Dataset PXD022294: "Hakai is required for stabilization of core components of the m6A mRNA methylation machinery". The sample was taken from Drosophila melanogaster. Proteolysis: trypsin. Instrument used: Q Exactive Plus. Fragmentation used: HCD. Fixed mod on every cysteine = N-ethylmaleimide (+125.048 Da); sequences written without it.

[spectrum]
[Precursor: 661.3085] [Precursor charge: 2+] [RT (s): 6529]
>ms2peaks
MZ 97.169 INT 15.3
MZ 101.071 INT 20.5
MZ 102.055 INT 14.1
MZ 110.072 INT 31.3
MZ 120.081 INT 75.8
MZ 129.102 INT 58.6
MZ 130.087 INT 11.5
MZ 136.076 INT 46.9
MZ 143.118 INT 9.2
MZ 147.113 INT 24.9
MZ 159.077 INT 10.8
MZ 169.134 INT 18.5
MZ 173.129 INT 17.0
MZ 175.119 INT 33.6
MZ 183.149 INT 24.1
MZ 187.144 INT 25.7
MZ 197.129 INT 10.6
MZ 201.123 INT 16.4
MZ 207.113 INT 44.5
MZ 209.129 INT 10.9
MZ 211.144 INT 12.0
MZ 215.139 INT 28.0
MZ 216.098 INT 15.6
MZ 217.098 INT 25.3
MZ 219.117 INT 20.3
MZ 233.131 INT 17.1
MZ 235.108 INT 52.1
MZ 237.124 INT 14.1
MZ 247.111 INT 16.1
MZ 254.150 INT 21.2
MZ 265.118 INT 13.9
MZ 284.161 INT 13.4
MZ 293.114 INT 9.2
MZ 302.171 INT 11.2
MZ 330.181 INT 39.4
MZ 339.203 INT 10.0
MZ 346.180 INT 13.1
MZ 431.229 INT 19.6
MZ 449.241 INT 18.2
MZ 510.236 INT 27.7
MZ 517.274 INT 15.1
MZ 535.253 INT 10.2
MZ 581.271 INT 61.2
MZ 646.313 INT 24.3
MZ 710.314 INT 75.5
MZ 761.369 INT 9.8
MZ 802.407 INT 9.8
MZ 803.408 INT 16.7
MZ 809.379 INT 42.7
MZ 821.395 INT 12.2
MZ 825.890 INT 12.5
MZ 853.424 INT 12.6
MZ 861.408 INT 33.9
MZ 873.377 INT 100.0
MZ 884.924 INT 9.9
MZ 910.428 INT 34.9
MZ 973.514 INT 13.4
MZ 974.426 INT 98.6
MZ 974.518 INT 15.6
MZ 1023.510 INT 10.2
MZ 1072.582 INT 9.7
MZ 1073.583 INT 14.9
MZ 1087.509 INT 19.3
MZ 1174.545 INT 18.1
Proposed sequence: FSLTYEASM[Oxidation]TR
Chance of being right: 99%
Modifications: oxidation on M9
Share of listed intensity explained: 67%
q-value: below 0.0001
Protein match: carnitine O-palmitoyltransferase (whd, Q9V3K9)
Location: 582-592
Protein's organism: Drosophila melanogaster
Order taken from the database: S8-T10
Identified fragments: 873.377 y7, 974.426 y8, 120.081 imm. F, 710.314 y6, 581.271 y5, 235.108 b2, 136.076 imm. Y, 207.113 a2, 809.379 y7-64, 330.181 b3-18, 910.428 y8-64, 175.119 y1, 215.139 LT internal, 510.236 y4, 187.144 LT-28 internal, 217.098 b2-18, 646.313 y6-64, 431.229 b4-18, 1087.509 y9, 449.241 b4, 1174.545 y10, 173.129 SL-28 internal, 201.123 SL internal, 517.274 y5-64, 102.055 imm. E, 237.124 TY-28 internal, 265.118 TY internal, 284.161 SLT-18 internal, 302.171 SLT internal, 159.077 AS internal, 197.129 LT-18 internal, 535.253 y9-18(2+), 1023.510 y9-64, 293.114 YE internal